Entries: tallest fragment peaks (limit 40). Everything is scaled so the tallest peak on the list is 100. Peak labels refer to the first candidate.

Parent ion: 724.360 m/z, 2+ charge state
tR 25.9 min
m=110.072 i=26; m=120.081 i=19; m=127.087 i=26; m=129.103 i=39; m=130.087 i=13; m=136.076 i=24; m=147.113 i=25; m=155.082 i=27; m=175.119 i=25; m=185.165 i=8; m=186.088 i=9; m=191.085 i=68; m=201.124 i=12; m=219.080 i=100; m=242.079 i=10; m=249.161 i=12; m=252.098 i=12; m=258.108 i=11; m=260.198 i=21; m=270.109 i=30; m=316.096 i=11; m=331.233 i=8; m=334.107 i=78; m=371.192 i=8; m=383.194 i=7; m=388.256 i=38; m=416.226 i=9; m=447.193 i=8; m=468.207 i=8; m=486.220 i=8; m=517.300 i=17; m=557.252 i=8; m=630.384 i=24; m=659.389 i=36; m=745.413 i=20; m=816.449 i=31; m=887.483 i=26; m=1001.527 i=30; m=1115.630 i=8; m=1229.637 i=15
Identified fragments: 147.113 is y1 +K, 260.198 is y2 +I, 331.233 is y3 +A, 388.256 is y4 +G, 517.300 is y5 +E, 630.384 is y6 +L, 745.413 is y7 +D, 816.449 is y8 +A, 887.483 is y9 +A, 1001.527 is y10 +N, 1229.637 is y12 +DL, 219.080 is b2 +M(ox)A, 334.107 is b3 +D, 447.193 is b4 +L, 129.103 is y1-18, 130.087 is y1-17, 155.082 is b2-64, 270.109 is b3-64, 316.096 is b3-18, 383.194 is b4-64, 191.085 is a2, 186.088 is int. NA, 258.108 is int. AAD, 371.192 is int. AADL
Interpretation: M(ox)ADLNAADLEGAIK (high)
PTMs: oxidation on M1
Cleavages seen: 12 of 13
Species: Nitrospira moscoviensis
Measured neutral mass: 1446.705 Da
Residues the ladder does not order: M1-A2

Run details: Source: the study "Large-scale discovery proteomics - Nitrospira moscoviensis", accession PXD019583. The sample is from Nitrospira moscoviensis. Sample conditions: strain: M-1; genome: NZ_CP011801.1; material: cells; medium: NOB mineral salts medium with nitrite; setting: membrane bioreactor, steady state; extract: membrane protein fraction (DDM solubilised). Enzyme used for proteolysis: trypsin. The instrument in this experiment was Q Exactive.